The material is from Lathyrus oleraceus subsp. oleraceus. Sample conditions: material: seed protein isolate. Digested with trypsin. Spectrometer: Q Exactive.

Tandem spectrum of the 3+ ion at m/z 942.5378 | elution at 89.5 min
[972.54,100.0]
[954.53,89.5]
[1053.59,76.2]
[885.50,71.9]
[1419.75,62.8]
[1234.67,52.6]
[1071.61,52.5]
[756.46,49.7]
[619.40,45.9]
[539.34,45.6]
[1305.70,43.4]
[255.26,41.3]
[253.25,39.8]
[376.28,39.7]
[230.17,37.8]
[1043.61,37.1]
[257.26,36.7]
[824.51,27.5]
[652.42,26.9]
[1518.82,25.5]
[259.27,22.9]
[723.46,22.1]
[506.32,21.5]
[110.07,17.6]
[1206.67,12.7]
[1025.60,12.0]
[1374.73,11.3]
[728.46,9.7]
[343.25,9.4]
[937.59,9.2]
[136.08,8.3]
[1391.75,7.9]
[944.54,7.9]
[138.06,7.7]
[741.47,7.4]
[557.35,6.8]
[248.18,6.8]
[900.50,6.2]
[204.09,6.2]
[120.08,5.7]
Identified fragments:
376.28: y1 +K[TMT6plex]
539.34: y2 +Y
652.42: y3 +L
723.46: y4 +A
824.51: y5 +T
937.59: y6 +L
343.25: b1 +[TMT6plex]-L
506.32: b2 +Y
619.40: b3 +L
756.46: b4 +H
885.50: b5 +E
972.54: b6 +S
1071.61: b7 +V
1234.67: b8 +Y
1305.70: b9 +A
1419.75: b10 +N
1518.82: b11 +V
954.53: b6-H2O
1053.59: b7-H2O
728.46: a4
944.54: a6
1043.61: a7
1206.67: a8
1391.75: a10
110.07: immonium H
136.08: immonium Y
230.17: whole tag
Candidate sequences:
1. [TMT6plex]-LYLHESVYANVLEQLTALYK[TMT6plex] | 99%
PTMs: a TMT 6/10/11-plex tag on the N-terminus and a TMT 6/10/11-plex tag on K20; Molecular formula: C127[13C]8H211N27[15N]2O36; Error: +4.8 ppm; Intensity explained: 83%; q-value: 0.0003; Neutral mass: 2824.592 Da